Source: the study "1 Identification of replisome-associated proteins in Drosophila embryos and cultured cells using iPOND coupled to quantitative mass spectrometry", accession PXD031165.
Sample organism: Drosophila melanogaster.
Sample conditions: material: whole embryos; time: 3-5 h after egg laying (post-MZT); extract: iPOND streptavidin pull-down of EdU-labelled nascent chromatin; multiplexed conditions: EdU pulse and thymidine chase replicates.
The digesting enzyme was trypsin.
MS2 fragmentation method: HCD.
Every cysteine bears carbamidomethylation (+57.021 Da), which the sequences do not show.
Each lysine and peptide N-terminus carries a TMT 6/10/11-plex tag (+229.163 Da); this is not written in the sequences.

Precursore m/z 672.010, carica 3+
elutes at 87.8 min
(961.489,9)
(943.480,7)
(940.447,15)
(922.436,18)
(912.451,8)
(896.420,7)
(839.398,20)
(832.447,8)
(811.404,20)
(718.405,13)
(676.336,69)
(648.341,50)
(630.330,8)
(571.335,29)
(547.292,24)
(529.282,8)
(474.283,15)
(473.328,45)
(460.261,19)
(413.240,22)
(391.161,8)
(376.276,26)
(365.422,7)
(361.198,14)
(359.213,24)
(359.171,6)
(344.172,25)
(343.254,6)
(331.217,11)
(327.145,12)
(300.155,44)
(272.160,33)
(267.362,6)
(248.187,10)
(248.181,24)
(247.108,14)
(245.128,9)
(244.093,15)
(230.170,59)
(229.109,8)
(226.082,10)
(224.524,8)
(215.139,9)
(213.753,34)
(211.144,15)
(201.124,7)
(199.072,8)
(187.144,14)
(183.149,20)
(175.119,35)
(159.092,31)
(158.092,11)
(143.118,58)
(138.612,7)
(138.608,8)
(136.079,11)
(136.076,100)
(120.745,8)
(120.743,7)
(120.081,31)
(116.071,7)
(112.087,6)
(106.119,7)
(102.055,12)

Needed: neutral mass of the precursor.
Neutral mass = 3 × (m/z − 1.00728) = 2013.008 Da.

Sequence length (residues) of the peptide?
14 residues long.

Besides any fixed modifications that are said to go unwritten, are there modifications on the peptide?
No, there is none to report.

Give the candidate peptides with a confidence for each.
1. ETSEYTIENFPIWR [almost certain]

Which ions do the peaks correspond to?
| m/z | ion |
|---|---|
| 102.06 | E immonium |
| 112.09 | R-NH3 immonium |
| 120.08 | F immonium |
| 136.08 | Y immonium |
| 158.09 | y1-NH3 |
| 159.09 | W immonium |
| 175.12 | y1 |
| 183.15 | internal PI-CO |
| 187.14 | internal TI-CO |
| 211.14 | internal PI |
| 215.14 | internal TI |
| 226.08 | internal EN-H2O |
| 230.17 | intact tag |
| 244.09 | internal EN |
| 245.13 | internal FP |
| 331.22 | a1 |
| 344.17 | y2-NH3 |
| 359.17 | internal NFP |
| 359.21 | b1 |
| 361.20 | y2 |
| 391.16 | internal ENF |
| 460.26 | b2 |
| 474.28 | y3 |
| 529.28 | b3-H2O |
| 547.29 | b3 |
| 571.34 | y4 |
| 648.34 | a4 |
| 676.34 | b4 |
| 718.41 | y5 |
| 811.40 | a5 |
| 832.45 | y6 |
| 839.40 | b5 |
| 912.45 | a6 |
| 922.44 | b6-H2O |
| 940.45 | b6 |
| 943.48 | y7-H2O |
| 961.49 | y7 |

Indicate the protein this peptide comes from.
Nucleolar pre-ribosomal-associated protein 1 (Dmel\CG12499, Q9VD07), residues 1581 to 1594.

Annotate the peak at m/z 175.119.
m/z 175.119 is due to y1, that is, the last residue (R), charge 1+.

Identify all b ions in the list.
b1, b2, b3, b4, b5 and b6.

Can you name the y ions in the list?
y1, y2, y3, y4, y5, y6 and y7.